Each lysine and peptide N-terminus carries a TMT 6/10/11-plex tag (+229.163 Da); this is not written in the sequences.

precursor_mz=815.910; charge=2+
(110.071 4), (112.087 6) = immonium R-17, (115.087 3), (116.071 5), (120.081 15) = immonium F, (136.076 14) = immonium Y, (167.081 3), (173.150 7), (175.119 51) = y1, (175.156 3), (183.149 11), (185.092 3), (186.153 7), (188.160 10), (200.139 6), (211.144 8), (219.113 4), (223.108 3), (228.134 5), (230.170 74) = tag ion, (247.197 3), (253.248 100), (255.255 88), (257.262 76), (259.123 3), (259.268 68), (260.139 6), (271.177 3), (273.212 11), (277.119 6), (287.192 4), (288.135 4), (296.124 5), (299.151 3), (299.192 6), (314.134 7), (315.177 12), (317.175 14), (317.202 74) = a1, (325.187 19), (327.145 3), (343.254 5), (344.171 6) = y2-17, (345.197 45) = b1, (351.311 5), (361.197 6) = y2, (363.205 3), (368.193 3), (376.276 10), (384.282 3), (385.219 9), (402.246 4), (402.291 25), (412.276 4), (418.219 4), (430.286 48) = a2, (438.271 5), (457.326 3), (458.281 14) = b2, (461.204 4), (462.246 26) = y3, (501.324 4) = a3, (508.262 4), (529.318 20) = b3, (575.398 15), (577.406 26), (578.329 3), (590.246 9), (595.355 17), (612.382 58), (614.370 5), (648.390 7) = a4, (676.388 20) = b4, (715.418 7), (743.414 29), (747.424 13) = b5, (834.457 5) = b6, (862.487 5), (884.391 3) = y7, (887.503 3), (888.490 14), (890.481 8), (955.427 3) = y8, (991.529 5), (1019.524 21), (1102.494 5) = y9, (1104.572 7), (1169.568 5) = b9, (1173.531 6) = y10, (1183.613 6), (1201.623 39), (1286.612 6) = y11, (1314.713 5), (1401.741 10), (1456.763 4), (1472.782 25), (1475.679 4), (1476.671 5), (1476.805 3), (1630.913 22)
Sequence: DIAFASYGDTWR - 99%
Modifications: only the fixed ones
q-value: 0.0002
From protein: Cytochrome P450 71A1 (KIW84_053466, A0A9D4WSV0)
Residues: 53-64
Protein's organism: Pisum sativum
Measured neutral mass: 1629.805 Da
Order taken from the database: Y7-D9
Another precursor seems to contribute: SLPSEFEPINLR, 2+, precursor 815.96. Ions: y3 402.246, y5 612.382, b4 614.370, b5 743.414, y7 888.490, b6 890.481, b7 1019.524, y9 1104.572, y10 1201.623

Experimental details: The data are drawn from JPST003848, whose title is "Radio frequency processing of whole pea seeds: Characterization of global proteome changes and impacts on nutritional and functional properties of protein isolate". Organism: Lathyrus oleraceus subsp. oleraceus. Sample details: material: seed protein isolate. Proteolysis: trypsin. Measured on Q Exactive.